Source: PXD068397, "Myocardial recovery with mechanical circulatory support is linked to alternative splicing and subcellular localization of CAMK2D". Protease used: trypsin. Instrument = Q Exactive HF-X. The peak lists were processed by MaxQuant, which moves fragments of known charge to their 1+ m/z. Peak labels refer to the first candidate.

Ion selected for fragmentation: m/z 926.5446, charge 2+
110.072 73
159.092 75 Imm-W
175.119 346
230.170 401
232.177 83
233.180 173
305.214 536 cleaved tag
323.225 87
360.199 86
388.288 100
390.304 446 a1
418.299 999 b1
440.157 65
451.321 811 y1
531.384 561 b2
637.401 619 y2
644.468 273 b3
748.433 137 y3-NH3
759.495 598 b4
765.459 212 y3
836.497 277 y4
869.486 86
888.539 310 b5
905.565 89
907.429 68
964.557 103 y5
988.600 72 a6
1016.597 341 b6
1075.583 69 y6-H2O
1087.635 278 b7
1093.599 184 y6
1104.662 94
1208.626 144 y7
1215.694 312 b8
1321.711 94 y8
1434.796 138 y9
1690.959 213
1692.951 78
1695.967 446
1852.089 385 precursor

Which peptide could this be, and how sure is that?
(+304.21)-ILLDEQAQWK(+304.21)
P(correct): 99%
Competing matches: nothing close

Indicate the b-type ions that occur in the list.
b1, b2, b3, b4, b5, b6, b7 and b8.

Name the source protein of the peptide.
Intercellular adhesion molecule 2 (ICAM2, P13598), residues 67 to 76.

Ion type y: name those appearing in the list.
y1, y2, y3, y4, y5, y6, y7, y8 and y9.